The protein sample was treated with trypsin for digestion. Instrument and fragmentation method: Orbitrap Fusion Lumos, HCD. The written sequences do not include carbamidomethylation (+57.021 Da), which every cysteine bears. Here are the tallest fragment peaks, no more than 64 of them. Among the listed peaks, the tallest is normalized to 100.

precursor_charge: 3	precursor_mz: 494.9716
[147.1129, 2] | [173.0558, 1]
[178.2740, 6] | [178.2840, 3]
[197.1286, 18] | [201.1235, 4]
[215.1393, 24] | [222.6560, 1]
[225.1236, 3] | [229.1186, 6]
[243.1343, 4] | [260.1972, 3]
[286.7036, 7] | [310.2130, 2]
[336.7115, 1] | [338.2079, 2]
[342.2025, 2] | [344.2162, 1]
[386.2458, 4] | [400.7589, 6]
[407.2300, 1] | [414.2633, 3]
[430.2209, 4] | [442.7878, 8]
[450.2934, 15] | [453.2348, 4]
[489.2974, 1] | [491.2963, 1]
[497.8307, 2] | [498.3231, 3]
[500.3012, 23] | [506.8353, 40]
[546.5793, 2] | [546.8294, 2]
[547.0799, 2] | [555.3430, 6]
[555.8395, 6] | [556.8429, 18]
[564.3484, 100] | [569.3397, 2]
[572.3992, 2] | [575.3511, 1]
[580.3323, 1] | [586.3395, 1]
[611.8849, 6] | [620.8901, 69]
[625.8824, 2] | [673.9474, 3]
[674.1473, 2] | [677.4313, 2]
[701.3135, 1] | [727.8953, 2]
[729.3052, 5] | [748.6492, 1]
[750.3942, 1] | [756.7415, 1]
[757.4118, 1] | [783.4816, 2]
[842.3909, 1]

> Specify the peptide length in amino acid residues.
12 residues long.

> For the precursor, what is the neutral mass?
That works out to 1481.893 Da: (m/z − 1.00728) × 3.

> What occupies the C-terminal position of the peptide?
Lysine (K)

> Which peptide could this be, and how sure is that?
EIIDLVLDRIRK
P(correct): 0.99

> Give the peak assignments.
y1: 147.1129
internal ID-CO: 201.1235
a2: 215.1393
b2-H2O: 225.1236
internal ID: 229.1186
b2: 243.1343
y4²⁺: 286.7036
b3-H2O: 338.2079
internal IID: 342.2025
y5²⁺: 344.2162
y6²⁺: 400.7589
y10³⁺: 414.2633
y7²⁺: 450.2934
b4-H2O: 453.2348
p-NH3³⁺: 489.2974
y8-H2O²⁺: 497.8307
y8-NH3²⁺: 498.3231
y8²⁺: 506.8353
y9-H2O²⁺: 555.3430
y9-NH3²⁺: 555.8395
y9²⁺: 564.3484
y4: 572.3992
y10-H2O²⁺: 611.8849
y10²⁺: 620.8901
y11²⁺: 677.4313
y6-NH3: 783.4816